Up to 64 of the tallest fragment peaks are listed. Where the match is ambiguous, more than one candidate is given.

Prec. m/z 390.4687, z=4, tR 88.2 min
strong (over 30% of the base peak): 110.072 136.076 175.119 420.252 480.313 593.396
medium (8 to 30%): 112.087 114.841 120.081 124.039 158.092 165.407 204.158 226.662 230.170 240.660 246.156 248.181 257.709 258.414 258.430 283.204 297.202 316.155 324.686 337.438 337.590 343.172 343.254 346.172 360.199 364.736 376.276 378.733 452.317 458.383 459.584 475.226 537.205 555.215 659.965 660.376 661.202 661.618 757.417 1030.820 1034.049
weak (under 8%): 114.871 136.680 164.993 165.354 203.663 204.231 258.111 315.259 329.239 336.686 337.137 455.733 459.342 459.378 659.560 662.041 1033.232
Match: [+229.1629]-IHLYTLNDNAR
Est. probability: 99%
Modified residues: a TMT 6/10/11-plex tag on the N-terminus; Formula: C66[13C]4H112N19[15N]O20; Precursor error: -0.6 ppm; Share of listed intensity explained: 55%; Bond coverage: 8 of 10; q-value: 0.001; Precursor neutral mass: 1557.846 Da
Interpreted peaks:
110.072  imm(H)
112.087  imm(R-NH3)
136.076  imm(Y)
158.092  y1-NH3
175.119  y1
230.170  intact tag
240.660  b2²⁺
246.156  y2
297.202  b3²⁺
315.259  a1
343.172  y3-NH3
343.254  b1
360.199  y3
378.733  b4²⁺
420.252  b5-H2O²⁺
452.317  a2
475.226  y4
480.313  b2
593.396  b3

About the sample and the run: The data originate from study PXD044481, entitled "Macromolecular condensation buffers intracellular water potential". The sample is from Mus musculus. The sample: material: primary lung fibroblasts; tmt channels: control, hypoosmotic, hyperosmotic, low temperature, high temperature (duplicates) mixed in one run. The enzyme used for digestion was trypsin. Recorded with HCD fragmentation (instrument: Q Exactive).